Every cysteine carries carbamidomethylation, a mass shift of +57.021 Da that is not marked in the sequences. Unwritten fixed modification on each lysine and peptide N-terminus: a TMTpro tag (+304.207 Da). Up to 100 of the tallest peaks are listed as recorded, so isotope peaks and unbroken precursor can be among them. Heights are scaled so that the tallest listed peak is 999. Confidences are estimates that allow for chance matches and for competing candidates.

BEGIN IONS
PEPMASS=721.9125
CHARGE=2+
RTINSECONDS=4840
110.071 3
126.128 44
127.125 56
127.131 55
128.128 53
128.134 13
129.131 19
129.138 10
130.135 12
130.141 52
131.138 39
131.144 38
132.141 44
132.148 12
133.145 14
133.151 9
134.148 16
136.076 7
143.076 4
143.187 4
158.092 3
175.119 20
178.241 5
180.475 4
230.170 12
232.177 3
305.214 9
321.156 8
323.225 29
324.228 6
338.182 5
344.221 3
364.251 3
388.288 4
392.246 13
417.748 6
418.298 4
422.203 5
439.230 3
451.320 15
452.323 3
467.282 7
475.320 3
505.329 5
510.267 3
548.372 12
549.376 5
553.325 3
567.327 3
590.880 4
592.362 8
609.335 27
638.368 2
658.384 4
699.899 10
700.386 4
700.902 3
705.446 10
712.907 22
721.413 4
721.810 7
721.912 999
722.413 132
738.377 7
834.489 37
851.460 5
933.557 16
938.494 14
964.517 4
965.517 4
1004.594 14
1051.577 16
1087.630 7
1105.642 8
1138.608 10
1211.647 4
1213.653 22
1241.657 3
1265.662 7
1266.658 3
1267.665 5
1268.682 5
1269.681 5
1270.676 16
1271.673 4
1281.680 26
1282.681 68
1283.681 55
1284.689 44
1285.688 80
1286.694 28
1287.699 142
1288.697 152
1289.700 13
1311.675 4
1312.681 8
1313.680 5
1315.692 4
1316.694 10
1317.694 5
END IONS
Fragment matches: y1 +R 175.119, y2 +Y 338.182, y3 +T 439.230, y4 +A 510.267, y5 +V 609.335, y6 +E 738.377, y7 +L 851.460, y8 +S 938.494, y9 +L 1051.577, b1 +S 392.246, b2 +L 505.329, b3 +S 592.362, b4 +L 705.446, b5 +E 834.489, b6 +V 933.557, b7 +A 1004.594, b8 +T 1105.642, y1-NH3 158.092, y2-NH3 321.156, y3-NH3 422.203, b8-H2O 1087.630, a1 364.251, prec-H2O++ 712.907, prec++ 721.912, immonium Y 136.076, cleaved tag 305.214, tag reporter 126.128, tag reporter 127.125, tag reporter 127.131, tag reporter 128.128, tag reporter 128.134, tag reporter 129.131, tag reporter 129.138, tag reporter 130.135, tag reporter 130.141, tag reporter 131.138, tag reporter 131.144, tag reporter 132.141, tag reporter 132.148, tag reporter 133.145, tag reporter 133.151, tag reporter 134.148, prec++ M+1 722.413
Hits:
  SLSLEVATYR (near certain)
Modified residues: only the fixed ones; Formula: C58[13C]7H108N14[15N]2O20; Monoisotopic mass: 1441.8101 Da; Mass error: +0.2 ppm; Share of listed intensity explained: 67%; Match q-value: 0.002; Protein match: Nestin (NES, P48681); Location: 294-303; Species: Homo sapiens; Measured neutral mass: 1441.810 Da; Peptide ends: one end was not made by the enzyme

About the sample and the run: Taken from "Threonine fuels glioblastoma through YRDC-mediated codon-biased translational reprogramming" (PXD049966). The specimen is from Homo sapiens. Sample details: strain: GSC456; material: glioblastoma stem cells; health: glioblastoma; fraction: 04. Protease used: trypsin. Which instrument and fragmentation? Orbitrap Fusion Lumos and HCD.